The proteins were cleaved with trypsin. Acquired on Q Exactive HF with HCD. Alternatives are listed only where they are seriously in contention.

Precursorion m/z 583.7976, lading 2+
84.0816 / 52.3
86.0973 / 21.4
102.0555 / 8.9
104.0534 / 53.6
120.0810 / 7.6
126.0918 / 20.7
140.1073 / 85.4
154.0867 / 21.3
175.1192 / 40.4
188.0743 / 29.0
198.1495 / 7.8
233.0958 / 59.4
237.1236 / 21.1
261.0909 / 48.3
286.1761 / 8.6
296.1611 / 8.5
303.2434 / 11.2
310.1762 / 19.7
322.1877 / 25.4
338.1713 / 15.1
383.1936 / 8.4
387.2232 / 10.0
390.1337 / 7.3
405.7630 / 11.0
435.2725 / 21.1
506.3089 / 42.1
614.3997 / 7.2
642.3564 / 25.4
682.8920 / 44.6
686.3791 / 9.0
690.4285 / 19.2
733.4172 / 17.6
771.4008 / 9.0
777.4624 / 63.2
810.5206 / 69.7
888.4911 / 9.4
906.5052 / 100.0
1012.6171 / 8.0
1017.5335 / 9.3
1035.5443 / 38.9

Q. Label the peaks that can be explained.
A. 175.1192 y1 +R, 322.1877 y2 +F, 435.2725 y3 +L, 506.3089 y4 +A, 690.4285 y5 +K(prop), 777.4624 y6 +S, 906.5052 y7 +E, 1035.5443 y8 +E, 261.0909 b2 +ME, 390.1337 b3 +E, 888.4911 y7-H2O, 1017.5335 y8-H2O, 233.0958 a2, 86.0973 immonium L/I, 102.0555 immonium E, 104.0534 immonium M, 120.0810 immonium F

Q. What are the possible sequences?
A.
1. MEESK(prop)ALFR - high, 90%

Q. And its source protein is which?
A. Guanine nucleotide-binding protein subunit alpha-11 (GNA11, P29992), residues 248 to 256 (not unique: other genes encoding it, 1).

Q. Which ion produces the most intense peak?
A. The peak at m/z 906.5052 is y7: the last 7 residues (ESKALFR), charge 1+.

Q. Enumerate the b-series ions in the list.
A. b2 and b3.

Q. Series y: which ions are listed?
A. y1, y2, y3, y4, y5, y6, y7 and y8.